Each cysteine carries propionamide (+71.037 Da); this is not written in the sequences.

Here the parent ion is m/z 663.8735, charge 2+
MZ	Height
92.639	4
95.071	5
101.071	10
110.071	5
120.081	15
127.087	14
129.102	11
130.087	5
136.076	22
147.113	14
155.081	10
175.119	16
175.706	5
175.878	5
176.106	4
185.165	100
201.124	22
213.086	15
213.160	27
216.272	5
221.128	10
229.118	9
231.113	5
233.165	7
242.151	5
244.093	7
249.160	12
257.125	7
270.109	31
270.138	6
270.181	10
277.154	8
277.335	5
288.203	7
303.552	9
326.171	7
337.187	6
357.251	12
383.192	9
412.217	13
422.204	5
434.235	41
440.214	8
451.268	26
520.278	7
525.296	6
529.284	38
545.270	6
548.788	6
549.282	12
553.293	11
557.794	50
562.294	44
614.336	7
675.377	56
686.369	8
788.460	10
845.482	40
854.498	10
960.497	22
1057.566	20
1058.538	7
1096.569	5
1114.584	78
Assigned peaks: y1 175.119, y4 434.235, y5 562.294, y6 675.377, y7 788.460, y8 845.482, y10 1057.566, y10²⁺ 529.284, y11 1114.584, y11²⁺ 557.794, y12²⁺ 614.336, b2 213.160, b3 270.181, y5-NH3 545.270, y10-H2O²⁺ 520.278, y11-H2O 1096.569, y11-H2O²⁺ 548.788, y11-NH3²⁺ 549.282, a2 185.165, int. GP-CO 127.087, int. GP 155.081, int. PD 213.086, int. LQ 242.151, int. GPD 270.109, int. IGPD 383.192, immonium Q 101.071
Match: VIGPDGLLQGTTR [high, 99%]
Formula: C57H99N17O19
Calculated monoisotopic mass: 1325.7303 Da
Share of listed intensity explained: 65%
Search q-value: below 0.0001
Neutral mass: 1325.732 Da

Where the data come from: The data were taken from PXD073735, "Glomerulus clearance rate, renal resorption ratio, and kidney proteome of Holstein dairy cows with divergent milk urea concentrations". Organism: Bos taurus. The enzyme used for digestion was trypsin. Data acquired on Q Exactive HF.